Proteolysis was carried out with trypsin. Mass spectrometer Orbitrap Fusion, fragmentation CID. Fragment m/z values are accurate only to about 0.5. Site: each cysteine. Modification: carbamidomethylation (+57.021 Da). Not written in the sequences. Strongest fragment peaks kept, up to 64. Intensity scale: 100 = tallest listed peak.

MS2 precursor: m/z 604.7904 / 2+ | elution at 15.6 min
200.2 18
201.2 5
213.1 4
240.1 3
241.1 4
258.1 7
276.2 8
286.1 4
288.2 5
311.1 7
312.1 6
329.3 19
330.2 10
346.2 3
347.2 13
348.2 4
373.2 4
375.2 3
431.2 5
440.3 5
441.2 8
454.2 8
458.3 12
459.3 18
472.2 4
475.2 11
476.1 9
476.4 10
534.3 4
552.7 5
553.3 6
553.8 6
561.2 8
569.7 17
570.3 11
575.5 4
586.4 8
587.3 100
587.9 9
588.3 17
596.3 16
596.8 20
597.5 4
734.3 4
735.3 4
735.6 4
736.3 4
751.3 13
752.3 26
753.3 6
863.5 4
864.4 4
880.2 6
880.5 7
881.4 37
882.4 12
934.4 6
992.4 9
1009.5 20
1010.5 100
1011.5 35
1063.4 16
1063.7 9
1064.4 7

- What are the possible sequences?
  AKEEFEQAEK - secure, 99%

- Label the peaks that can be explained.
  - 200.2: b2
- 258.1: y2-H2O
- 276.2: y2
- 311.1: b3-H2O
- 329.3: b3
- 347.2: y3
- 440.3: b4-H2O
- 441.2: b4-NH3
- 458.3: b4
- 475.2: y4
- 586.4: y5-H2O
- 587.3: b5-H2O or y5-NH3
- 751.3: y6
- 880.5: y7
- 992.4: y8-NH3
- 1009.5: y8

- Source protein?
  Methyl-accepting transducer domain-containing protein (AB1Y20_013149, A0AB34IMR1), residues 927 to 936.

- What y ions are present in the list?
  y2, y3, y4, y6, y7 and y8.

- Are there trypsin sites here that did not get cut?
  Yes, 1: after K2.